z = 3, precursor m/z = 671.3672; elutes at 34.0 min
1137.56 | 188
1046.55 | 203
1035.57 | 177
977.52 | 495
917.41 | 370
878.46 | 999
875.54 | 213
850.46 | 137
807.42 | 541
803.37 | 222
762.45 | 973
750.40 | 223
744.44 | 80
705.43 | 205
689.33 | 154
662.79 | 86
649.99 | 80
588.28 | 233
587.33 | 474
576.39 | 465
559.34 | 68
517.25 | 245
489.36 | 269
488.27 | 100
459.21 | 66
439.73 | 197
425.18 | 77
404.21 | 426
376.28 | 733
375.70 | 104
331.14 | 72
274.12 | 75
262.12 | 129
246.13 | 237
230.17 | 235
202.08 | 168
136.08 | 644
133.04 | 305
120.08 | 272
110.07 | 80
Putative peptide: [+229.1629]-NSGVYGAVC[+57.0215]IGESIK[+229.1629] (confidence 0.99)
Modifications: a TMT 6/10/11-plex tag on the N-terminus, carbamidomethylation on C9 and a TMT 6/10/11-plex tag on K15 | Error: -0.8 ppm | Source protein: Phenylacetate--CoA ligase family protein (EU348_12975, A0A411DP07)
Assignments: b7 = 878.46; y5 = 762.45; y1 = 376.28; immonium Y = 136.08; b6 = 807.42; b8 = 977.52; b4 = 587.33; y3 = 576.39; immonium C(cam) = 133.04; y2 = 489.36; C[+57.0215]I-28 internal = 246.13; whole tag = 230.17; b5 = 750.40; y6 = 875.54; y4 = 705.43; b9 = 1137.56; y7 = 1035.57; a7 = 850.46; b3 = 488.27; y5-18 = 744.44; C[+57.0215]I internal = 274.12; AVC[+57.0215] internal = 331.14; a4 = 559.34

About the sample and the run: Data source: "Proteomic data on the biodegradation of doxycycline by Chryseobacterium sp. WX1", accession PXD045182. Sample source (organism): Chryseobacterium sp. P567. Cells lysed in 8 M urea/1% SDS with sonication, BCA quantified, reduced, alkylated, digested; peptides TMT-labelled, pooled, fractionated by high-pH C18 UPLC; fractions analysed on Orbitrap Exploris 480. Peptides were produced with trypsin as the protease. The peptide ions were fragmented by HCD; the mass spectrometer was Orbitrap Exploris 480.